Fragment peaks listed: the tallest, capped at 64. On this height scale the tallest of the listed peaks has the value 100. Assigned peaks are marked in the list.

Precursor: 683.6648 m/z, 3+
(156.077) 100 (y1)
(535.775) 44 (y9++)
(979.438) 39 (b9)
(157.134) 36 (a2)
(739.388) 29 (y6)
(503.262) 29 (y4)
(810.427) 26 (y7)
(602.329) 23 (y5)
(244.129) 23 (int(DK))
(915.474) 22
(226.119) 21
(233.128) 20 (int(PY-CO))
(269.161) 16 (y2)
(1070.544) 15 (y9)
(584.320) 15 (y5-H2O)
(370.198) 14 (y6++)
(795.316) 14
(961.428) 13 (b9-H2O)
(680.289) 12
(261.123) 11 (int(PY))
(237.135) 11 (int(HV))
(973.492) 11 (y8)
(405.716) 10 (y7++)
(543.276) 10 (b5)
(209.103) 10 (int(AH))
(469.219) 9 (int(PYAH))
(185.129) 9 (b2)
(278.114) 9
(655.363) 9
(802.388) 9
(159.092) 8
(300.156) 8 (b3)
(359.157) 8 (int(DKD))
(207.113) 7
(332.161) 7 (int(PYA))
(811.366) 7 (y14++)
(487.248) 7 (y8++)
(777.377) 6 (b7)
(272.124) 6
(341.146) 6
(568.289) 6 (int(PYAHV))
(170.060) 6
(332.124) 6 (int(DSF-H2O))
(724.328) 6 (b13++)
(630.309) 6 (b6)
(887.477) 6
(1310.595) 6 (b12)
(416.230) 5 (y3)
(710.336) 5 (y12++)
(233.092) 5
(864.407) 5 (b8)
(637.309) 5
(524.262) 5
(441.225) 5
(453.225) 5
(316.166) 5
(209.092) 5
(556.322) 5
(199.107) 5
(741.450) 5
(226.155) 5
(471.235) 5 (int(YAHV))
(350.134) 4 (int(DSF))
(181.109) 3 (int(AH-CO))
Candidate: ALDKDSFSDPYAHVSFLH (0.99)
Molecular formula: C94H133N23O29 | Monoisotopic mass: 2047.9640 Da | Precursor error: +4.2 ppm | Bond coverage: 16 of 17 | Protein: Myoferlin (Myof, Q69ZN7)

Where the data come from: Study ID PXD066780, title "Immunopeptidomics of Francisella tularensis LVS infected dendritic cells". No enzymatic digestion preceded the measurement of these peptides. What were the spectra measured on? Q Exactive.